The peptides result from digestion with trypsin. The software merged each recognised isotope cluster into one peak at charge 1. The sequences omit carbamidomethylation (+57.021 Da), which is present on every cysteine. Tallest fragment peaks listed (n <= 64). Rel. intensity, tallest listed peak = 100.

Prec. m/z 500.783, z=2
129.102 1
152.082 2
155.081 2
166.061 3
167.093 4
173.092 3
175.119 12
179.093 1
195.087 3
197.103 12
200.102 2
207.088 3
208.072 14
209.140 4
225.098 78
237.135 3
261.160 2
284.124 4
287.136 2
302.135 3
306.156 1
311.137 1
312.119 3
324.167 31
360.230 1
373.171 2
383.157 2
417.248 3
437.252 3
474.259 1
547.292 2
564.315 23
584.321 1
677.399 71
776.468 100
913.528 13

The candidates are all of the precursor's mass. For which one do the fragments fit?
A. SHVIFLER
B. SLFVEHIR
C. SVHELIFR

Final answer: A, SHVIFLER. Matched b and y ions by option: 10 for A, 2 for B and 4 for C.

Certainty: 0.99
Annotation:
m/z 175.119: y1+
m/z 197.103: a2+
m/z 207.088: b2-H2O+
m/z 209.140: internal HV-CO
m/z 225.098: b2+
m/z 237.135: internal HV
m/z 261.160: internal IF
m/z 287.136: y2-NH3+
m/z 306.156: b3-H2O+
m/z 324.167: b3+
m/z 360.230: internal VIF
m/z 417.248: y3+
m/z 437.252: b4+
m/z 547.292: y4-NH3+
m/z 564.315: y4+
m/z 584.321: b5+
m/z 677.399: y5+
m/z 776.468: y6+
m/z 913.528: y7+